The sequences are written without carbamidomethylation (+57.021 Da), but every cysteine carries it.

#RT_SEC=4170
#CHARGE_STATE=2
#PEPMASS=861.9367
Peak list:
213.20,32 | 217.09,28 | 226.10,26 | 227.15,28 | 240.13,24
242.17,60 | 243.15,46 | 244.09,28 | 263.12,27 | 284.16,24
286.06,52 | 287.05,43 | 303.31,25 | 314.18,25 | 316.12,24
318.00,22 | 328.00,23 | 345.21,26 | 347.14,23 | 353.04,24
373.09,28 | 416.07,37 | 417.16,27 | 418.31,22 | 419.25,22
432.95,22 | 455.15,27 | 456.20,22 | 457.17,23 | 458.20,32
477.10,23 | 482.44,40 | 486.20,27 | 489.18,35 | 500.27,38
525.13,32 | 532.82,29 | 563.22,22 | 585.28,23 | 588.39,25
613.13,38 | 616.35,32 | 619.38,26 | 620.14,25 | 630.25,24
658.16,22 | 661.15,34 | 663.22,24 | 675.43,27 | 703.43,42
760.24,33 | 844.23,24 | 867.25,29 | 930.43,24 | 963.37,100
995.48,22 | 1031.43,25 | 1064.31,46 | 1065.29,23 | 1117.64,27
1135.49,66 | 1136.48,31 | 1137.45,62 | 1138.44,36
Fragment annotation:
y3 347.14
y6 588.39
y7 703.43
y9 930.43
y10 1031.43
b3 416.07
b4 563.22
b9 1135.49
y2-18 242.17
b9 13C 1136.48
Proposed sequence: [+42.0106]-MLEFETNIDGLASIK
Conf.: firm
Elemental formula: C76H123N17O26S | Monoisotopic mass: 1721.8546 Da | Error: +2.5 ppm | Share of listed intensity explained: 18% | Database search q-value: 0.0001 | Protein match: Cell division protein FtsZ (ftsZ, P17865) | Organism: Bacillus subtilis | Measured neutral mass: 1721.859 Da | Order taken from the database: M1-E3, N7-I8, G10-A12, S13-K15

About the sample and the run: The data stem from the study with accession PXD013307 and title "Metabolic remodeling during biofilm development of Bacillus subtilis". Sampled organism(s): Bacillus subtilis subsp. subtilis NCIB 3610 = ATCC 6051 = DSM 10. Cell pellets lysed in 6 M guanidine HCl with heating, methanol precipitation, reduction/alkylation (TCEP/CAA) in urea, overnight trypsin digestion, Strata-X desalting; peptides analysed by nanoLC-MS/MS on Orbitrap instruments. The digesting enzyme was trypsin. Precursor fragmentation: HCD. Expect fragment mass errors of up to 0.5 m/z.